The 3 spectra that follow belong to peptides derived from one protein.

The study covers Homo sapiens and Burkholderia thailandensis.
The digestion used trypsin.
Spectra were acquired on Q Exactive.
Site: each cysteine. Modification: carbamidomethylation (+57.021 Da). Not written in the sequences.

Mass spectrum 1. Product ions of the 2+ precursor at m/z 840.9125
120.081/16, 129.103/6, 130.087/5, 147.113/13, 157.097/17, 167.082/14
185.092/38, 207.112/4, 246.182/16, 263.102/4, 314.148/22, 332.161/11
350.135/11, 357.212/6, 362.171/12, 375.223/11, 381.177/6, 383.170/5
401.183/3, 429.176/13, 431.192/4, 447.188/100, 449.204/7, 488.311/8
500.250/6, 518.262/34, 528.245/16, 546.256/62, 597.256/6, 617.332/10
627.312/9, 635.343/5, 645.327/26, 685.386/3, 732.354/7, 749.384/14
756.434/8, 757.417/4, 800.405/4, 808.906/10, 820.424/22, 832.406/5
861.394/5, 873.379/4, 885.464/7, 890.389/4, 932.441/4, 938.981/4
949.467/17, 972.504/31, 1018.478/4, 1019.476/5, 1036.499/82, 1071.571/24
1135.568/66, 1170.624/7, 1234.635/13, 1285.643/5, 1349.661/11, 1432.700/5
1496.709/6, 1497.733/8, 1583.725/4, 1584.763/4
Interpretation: PSFDVVSEANM[Oxidation]IEVK, 0.99
Fragment assignments: 447.188 b4, 1036.499 y9, 1135.568 y10, 546.256 b5, 185.092 b2, 518.262 a5, 972.504 y9-64, 645.327 b6, 1071.571 y10-64, 820.424 y7, 314.148 b3-18, 949.467 y8, 157.097 a2, 120.081 imm(F), 528.245 b5-18, 246.182 y2, 167.082 b2-18, 749.384 y6, 147.113 y1, 429.176 b4-18, 1234.635 y11, 362.171 int. FDV, 1349.661 y12, 375.223 y3, 332.161 b3, 350.135 int. SFD, 617.332 y5-18, 627.312 b6-18, 488.311 y4, 885.464 y8-64, 449.204 int. SFDV, 732.354 b7, 357.212 y3-18, 129.103 y1-18, 635.343 y5, 1019.476 y9-17, 861.394 b8, 832.406 parent-17^2, 130.087 y1-17, 263.102 int. FD, 932.441 b9, 685.386 y6-64

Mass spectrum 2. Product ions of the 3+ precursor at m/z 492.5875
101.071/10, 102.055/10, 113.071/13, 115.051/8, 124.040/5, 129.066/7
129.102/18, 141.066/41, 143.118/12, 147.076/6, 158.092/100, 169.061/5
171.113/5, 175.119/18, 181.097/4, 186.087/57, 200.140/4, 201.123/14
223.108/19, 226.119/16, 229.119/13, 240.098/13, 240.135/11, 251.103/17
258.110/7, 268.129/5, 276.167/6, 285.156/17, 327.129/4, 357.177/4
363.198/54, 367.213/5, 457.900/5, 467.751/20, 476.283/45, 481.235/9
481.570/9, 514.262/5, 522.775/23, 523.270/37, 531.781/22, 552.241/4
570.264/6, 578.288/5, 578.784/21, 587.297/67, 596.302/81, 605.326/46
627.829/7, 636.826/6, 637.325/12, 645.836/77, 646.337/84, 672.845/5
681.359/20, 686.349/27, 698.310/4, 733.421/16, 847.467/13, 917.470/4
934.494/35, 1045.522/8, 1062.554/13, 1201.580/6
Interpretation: NAVEQSNKEISTR, 0.99
Fragment assignments: 158.092 a2, 646.337 y11^2 M+1, 596.302 y10^2, 645.836 y11^2, 587.297 y10-18^2, 186.087 b2, 363.198 y3, 605.326 y5, 476.283 y4, 523.270 y9-17^2, 934.494 y8, 522.775 y9-18^2, 531.781 y9^2, 467.751 y8^2, 681.359 y12^2, 175.119 y1, 285.156 b3, 733.421 y6, 201.123 int. IS, 240.098 int. EQ-18, 847.467 y7, 229.119 int. VE, 1062.554 y9, 143.118 int. AV-28, 637.325 y11-17^2, 101.071 imm(Q), 102.055 imm(E), 1045.522 y9-17, 258.110 int. EQ, 636.826 y11-18^2, 276.167 y2, 367.213 y6^2, 268.129 b3-17, 171.113 int. AV, 672.845 y12-17^2, 169.061 b2-17, 357.177 int. VEQ, 917.470 y8-17

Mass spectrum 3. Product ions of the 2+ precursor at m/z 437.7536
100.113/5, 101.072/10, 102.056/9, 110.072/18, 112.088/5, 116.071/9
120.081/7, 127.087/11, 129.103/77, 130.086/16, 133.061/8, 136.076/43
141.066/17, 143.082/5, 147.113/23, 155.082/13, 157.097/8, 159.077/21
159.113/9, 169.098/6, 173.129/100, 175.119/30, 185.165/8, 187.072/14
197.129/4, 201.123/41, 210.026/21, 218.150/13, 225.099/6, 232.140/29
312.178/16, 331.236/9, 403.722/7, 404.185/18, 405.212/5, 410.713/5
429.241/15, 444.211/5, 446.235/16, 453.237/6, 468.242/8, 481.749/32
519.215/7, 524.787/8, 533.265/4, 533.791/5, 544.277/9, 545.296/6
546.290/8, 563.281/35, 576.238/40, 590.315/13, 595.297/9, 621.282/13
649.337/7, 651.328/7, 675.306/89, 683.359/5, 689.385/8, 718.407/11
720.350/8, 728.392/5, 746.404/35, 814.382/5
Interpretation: KGVSGDLAK, 0.99
Fragment assignments: 129.103 y1-18, 201.123 y2-17, 746.404 y8, 147.113 y1, 130.086 y1-17, 429.241 b5, 218.150 y2, 590.315 y6, 544.277 b6, 331.236 y3, 689.385 y7, 169.098 b2-17, 728.392 b8

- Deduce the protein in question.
  Nucleotide-binding protein BTH_I0730 (BTH_I0730, Q2T0L3, Burkholderia thailandensis).

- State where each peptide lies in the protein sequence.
  PSFDVVSEANMIEVK (2-16), NAVEQSNKEISTR (17-29), KGVSGDLAK (98-106).

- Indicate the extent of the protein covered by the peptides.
  Covered residues: 37/161 (23%).